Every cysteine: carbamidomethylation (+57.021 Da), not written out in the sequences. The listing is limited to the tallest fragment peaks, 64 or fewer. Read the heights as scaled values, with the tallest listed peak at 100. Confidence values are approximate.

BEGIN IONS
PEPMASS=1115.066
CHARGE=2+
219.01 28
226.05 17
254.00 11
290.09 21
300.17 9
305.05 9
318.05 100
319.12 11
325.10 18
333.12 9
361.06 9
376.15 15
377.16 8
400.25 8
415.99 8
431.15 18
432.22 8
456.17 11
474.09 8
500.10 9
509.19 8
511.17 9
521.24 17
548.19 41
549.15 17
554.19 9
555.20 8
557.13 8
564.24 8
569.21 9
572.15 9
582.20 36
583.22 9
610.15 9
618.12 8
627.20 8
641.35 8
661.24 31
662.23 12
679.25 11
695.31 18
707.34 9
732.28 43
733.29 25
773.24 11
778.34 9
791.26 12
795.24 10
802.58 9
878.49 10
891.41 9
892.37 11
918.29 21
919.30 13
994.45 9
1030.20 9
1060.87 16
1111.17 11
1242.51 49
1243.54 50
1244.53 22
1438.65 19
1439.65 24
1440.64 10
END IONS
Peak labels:
305.05	y3 +TGK
376.15	y4 +A
548.19	y6 +GD
661.24	y7 +I
732.28	y8 +A
918.29	y9 +W
1242.51	y12 +PNL
1438.65	y14 +PV
219.01	b2 +M(+15.99)A
318.05	b3 +V
431.15	b4 +L
662.23	b7 +SSG
791.26	b8 +E
474.09	y5-NH3
564.24	y11-H2O++
500.10	b5-H2O
773.24	b8-H2O
290.09	a3
549.15	y6 M+1
733.29	y8 M+1
919.30	y9 M+1
Best match: M(+15.99)AVLSSGEPVPNLWAIGDATGK (confident)
Mods: oxidation on M1; Theoretical neutral mass: 2228.1147 Da; Source protein: Dihydrolipoyl dehydrogenase (Tery_3171, Q10ZM5); Location: 306-327

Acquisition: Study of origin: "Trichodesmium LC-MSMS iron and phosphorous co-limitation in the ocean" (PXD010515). Species: Trichodesmium erythraeum IMS101. Sample details: strain: IMS101. Cleavage enzyme: trypsin. Measurements were performed with Orbitrap Fusion as the instrument. Fragment m/z values are accurate only to about 0.5.